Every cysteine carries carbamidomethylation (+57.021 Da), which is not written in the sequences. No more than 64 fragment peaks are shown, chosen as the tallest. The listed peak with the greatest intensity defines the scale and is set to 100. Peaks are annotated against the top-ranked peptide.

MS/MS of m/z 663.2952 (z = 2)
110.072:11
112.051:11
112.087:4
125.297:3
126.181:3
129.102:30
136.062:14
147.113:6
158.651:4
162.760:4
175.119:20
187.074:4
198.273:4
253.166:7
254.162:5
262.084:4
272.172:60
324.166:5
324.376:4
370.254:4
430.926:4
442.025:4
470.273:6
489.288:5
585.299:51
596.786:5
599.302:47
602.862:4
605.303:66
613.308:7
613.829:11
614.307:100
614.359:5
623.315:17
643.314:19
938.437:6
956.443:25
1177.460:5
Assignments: none made
Top candidate: unassigned
Observed mass: 1324.576 Da

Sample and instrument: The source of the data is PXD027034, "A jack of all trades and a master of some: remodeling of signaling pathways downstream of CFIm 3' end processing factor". This one is from Homo sapiens. Sample conditions: material: cultured cells (cell line). Recorded on Q Exactive HF.